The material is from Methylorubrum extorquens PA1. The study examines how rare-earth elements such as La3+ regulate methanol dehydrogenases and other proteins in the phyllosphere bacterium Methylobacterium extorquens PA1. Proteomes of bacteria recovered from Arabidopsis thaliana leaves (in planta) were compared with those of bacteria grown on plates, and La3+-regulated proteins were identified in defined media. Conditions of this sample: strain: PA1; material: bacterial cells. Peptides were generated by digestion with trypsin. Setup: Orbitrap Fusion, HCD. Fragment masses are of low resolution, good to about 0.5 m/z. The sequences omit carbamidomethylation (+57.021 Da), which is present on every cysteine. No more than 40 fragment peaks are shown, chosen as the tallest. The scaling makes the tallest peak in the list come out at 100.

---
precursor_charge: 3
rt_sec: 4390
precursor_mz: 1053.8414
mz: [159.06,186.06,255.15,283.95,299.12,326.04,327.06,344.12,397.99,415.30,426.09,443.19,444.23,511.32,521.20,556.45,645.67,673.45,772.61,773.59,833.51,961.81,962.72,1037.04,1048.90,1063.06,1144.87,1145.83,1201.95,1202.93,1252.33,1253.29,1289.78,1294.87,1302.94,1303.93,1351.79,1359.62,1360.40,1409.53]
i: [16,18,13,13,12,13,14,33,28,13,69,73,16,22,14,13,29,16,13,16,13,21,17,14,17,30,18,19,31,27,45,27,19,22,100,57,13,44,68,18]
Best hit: TGANVITTDYSDWATNCPEYKVTAVQVR, 0.90
Modifications: only the fixed ones
Precursor mass error: +1.4 ppm
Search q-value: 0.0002
Precursor neutral mass: 3158.502 Da
Ion assignments:
b4-H2O 326.04
b4-NH3 327.06
b4 344.12
a5 415.30
b5 443.19
b5 iso1 444.23
b6 556.45
y11²⁺ 645.67
y6 673.45
y7 772.61
y16²⁺ 961.81
b19²⁺ 1048.90
y20²⁺ 1201.95
y21²⁺ 1252.33
y11 1289.78
b23²⁺ 1294.87
y22²⁺ 1302.94
y23²⁺ 1359.62